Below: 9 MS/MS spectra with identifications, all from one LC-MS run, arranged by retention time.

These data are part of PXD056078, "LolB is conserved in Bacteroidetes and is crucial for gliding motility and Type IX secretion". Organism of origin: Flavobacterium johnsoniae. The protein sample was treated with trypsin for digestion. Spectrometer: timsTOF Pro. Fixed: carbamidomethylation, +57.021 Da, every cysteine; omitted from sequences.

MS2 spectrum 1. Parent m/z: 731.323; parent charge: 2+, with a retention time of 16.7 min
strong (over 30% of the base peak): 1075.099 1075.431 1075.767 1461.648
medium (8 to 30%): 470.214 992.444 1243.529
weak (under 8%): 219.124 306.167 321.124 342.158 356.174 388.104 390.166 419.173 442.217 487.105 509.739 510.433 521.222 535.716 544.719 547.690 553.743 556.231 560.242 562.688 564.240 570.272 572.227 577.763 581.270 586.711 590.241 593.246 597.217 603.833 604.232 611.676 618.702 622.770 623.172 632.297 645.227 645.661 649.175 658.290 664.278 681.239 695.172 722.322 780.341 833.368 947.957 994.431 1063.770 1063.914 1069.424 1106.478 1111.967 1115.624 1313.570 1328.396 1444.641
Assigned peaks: 306.17: y(2) +MR; 780.34: y(6); 992.44: y(8) +PD; 1106.48: y(9) +N; 553.74: y(9) 2+; 1243.53: y(10) +H; 356.17: b(3) +FAH; 470.21: b(4) +N; 664.28: b(6)-H2O; 722.32: prec-H2O 2+; 1461.65: prec
Plausible peptides:
1. FAHNPDCVNTMR (prob. 0.90)

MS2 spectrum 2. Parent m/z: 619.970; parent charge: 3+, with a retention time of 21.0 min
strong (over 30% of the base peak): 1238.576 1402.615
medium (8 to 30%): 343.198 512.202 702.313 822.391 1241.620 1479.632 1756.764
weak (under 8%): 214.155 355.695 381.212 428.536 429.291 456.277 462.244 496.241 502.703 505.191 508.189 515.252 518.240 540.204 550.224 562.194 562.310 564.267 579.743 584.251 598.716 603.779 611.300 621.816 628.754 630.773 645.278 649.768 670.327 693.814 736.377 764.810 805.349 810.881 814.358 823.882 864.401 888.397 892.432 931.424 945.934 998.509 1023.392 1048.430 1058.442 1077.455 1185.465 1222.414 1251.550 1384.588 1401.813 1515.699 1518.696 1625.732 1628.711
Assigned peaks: 381.21: y(3) +YAK; 496.24: y(4) +D; 1402.62: y(12); 1515.70: y(13) +I; 343.20: b(3) +TIQ
Plausible peptides:
1. TIQIPGSHHYNNDYAK (prob. 0.90)

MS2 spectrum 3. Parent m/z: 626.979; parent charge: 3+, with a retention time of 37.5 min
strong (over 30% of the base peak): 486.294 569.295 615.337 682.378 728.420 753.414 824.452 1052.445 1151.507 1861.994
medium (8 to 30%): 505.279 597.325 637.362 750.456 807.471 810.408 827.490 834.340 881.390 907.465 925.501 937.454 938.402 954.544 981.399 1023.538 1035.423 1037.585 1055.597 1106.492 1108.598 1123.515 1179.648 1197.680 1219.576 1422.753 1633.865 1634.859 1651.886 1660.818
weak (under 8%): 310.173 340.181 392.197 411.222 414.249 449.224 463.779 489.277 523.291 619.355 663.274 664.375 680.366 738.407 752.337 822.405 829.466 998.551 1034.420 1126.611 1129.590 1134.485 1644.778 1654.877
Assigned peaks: 486.29: y(4); 615.34: y(5) +E; 728.42: y(6) +L; 827.49: y(7) +V; 414.25: y(7) 2+; 998.55: y(9) +GN; 1660.82: y(14); 752.34: b(6); 881.39: b(7) +E; 938.40: b(8) +G; 1052.45: b(9) +N; 1151.51: b(10) +V; 597.33: y(5)-H2O; 822.41: y(14)-NH3 2+; 1035.42: b(9)-NH3; 1134.49: b(10)-NH3; 1123.52: a(10)
Plausible peptides:
1. AFFRDDEGNVLEPEIK (prob. 0.99)
Looks chimeric with: VKPNPTIGFTAALGTTYK, 3+, precursor 627.02. Ions: 411.22: y(3); 569.30: y(5); 682.38: y(6); 750.46: b(7); 753.41: y(7); 807.47: b(8); 824.45: y(8); 925.50: y(9); 954.54: b(9); 1055.60: b(10); 1129.59: y(11)

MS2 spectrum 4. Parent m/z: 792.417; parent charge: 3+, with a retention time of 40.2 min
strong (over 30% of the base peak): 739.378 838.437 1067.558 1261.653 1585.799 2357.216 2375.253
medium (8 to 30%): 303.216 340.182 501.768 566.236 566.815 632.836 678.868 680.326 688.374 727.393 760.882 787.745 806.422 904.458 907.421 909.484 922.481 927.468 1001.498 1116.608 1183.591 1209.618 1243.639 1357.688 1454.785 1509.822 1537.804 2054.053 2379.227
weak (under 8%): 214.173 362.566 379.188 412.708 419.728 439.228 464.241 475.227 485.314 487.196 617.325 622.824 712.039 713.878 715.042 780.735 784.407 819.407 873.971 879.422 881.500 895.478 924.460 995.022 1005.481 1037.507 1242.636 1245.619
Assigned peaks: 303.22: y(2) +KR; 739.38: y(6); 838.44: y(7) +V; 419.73: y(7) 2+; 1001.50: y(8) +Y; 1243.64: y(10) +EI; 678.87: y(11) 2+ +L; 727.39: y(12) 2+ +P; 873.97: y(15) 2+ +HGV; 909.48: y(16) 2+ +A; 1067.56: y(19) 2+ +QST; 712.04: y(19) 3+; 922.48: b(9); 566.82: b(11) 2+ +PL; 1261.65: b(12) +E; 1537.80: b(14) +IY; 995.02: y(18)-NH3 2+; 439.23: b(4)-H2O; 904.46: b(9)-H2O; 622.82: b(12)-NH3 2+; 927.47: b(17)-NH3 2+; 1509.82: a(14); 2375.25: prec
Plausible peptides:
1. QLQSTAHGVPLEIYVFSSDKR (prob. 0.99)

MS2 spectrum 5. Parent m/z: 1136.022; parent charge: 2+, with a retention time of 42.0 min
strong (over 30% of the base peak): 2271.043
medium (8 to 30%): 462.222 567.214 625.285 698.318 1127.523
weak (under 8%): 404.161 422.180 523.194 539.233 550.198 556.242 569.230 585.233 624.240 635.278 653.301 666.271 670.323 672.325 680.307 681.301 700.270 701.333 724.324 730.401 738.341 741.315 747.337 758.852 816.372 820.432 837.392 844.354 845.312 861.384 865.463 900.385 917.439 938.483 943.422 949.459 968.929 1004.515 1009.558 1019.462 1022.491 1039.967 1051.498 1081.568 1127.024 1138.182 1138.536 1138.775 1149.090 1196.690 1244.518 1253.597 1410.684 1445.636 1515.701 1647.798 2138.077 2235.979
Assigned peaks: 462.22: y(4); 625.29: y(5) +Y; 938.48: y(8) +TVL; 1410.68: y(14); 585.23: b(5); 698.32: b(6) +I; 861.38: b(7) +Y; 1019.46: b(9) +GT; 404.16: b(4)-H2O; 680.31: b(6)-H2O; 844.35: b(7)-NH3; 900.39: b(8)-H2O; 1244.52: b(12)-H2O; 670.32: a(6); 1127.02: prec-H2O 2+; 1127.52: prec-NH3 2+; 2271.04: prec
Plausible peptides:
1. NGYSYIYGTGDAATVLYAEDK (prob. 0.90)

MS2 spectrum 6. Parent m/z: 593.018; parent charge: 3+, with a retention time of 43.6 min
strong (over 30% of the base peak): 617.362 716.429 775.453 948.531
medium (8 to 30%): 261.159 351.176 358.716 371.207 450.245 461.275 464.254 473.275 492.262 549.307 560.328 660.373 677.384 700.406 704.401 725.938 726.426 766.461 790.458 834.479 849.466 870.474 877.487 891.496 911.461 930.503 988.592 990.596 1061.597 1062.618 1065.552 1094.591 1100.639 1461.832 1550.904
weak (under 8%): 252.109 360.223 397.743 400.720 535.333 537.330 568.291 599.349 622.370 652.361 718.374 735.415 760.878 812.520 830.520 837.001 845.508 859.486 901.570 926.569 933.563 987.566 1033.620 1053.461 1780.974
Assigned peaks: 261.16: y(2) +NK; 360.22: y(3) +V; 461.28: y(4) +T; 617.36: y(6) +GV; 716.43: y(7) +V; 358.72: y(7) 2+; 987.57: y(10) +SAL; 775.45: y(16) 2+; 677.38: b(7); 790.46: b(8) +I; 877.49: b(9) +S; 948.53: b(10) +A; 1061.60: b(11) +L; 599.35: y(6)-H2O; 766.46: y(16)-H2O 2+; 859.49: b(9)-H2O; 930.50: b(10)-H2O; 700.41: b(15)-H2O 2+; 1033.62: a(11); 252.11: int(GGH); 351.18: int(VGGH)
Plausible peptides:
1. NLVGGHVISALVGVTVNK (prob. 0.99)

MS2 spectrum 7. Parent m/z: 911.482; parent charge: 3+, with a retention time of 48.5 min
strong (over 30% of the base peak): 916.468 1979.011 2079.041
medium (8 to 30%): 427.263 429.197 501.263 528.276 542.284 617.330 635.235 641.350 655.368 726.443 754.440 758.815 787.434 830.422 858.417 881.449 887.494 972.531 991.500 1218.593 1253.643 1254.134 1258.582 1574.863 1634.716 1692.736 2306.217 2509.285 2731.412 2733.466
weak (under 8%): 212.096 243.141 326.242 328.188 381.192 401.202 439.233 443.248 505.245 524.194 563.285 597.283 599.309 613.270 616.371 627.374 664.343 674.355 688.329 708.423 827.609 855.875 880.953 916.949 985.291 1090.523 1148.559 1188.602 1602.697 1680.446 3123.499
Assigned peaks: 880.95: y(16) 2+; 916.47: y(17) 2+ +A; 1979.01: y(18) +F; 2306.22: y(21) +DLV; 1253.64: y(23) 2+ +AE; 427.26: b(4); 542.28: b(5) +D; 655.37: b(6) +L; 754.44: b(7) +V; 972.53: b(9) +FA; 501.26: y(9)-NH3 2+; 664.34: y(12)-H2O 2+; 627.37: a(6); 726.44: a(7); 328.19: int(DLV); 429.20: int(IAED); 1254.13: y(23) 2+ isotope
Plausible peptides:
1. LIAEDLVFASTNLPTEAYNVKPNGR (prob. 0.90)

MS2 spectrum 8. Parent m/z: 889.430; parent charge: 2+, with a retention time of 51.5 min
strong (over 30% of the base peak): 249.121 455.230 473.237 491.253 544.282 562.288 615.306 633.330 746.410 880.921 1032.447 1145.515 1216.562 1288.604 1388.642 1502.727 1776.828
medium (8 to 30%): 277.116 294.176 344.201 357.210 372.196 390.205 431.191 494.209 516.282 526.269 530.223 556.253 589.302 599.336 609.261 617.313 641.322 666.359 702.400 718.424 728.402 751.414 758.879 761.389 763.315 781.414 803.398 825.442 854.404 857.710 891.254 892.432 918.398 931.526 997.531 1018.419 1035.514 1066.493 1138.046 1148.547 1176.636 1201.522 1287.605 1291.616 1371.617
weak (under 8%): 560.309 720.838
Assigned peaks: 294.18: y(2) +FK; 526.27: y(4) +TM; 918.40: y(7) +DYN; 1032.45: y(8) +N; 1145.52: y(9) +I; 1216.56: y(10) +A; 1287.61: y(11) +A; 1388.64: y(12) +T; 277.12: b(2) +EF; 390.21: b(3) +L; 491.25: b(4) +T; 562.29: b(5) +A; 633.33: b(6) +A; 746.41: b(7) +I; 1371.62: y(12)-NH3; 372.20: b(3)-H2O; 473.24: b(4)-H2O; 544.28: b(5)-H2O; 615.31: b(6)-H2O; 728.40: b(7)-H2O; 249.12: a(2); 880.92: prec-NH3 2+; 494.21: int(NTMF)
Plausible peptides:
1. EFLTAAINDYNTMFK (prob. 0.99)

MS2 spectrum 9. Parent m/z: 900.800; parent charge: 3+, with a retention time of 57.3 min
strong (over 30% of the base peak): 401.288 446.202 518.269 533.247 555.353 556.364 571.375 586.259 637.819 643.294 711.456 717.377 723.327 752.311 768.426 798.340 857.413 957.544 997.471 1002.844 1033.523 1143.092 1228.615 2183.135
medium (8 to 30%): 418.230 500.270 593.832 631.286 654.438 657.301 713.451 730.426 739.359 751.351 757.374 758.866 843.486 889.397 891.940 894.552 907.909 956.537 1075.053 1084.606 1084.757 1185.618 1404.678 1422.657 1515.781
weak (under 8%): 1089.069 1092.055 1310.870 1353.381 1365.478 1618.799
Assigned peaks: 401.29: y(3) +IIR; 555.35: y(5) +PG; 654.44: y(6) +V; 711.46: y(7) +G; 956.54: y(9) +NM; 1084.61: y(10) +Q; 1185.62: y(11) +T; 2183.14: y(20); 1092.06: y(20) 2+; 518.27: b(5); 1515.78: b(14); 657.30: int(PWSTNA)
Plausible peptides:
1. ATMITPWSTNAVEITQNMGVPGIIR (prob. 0.90)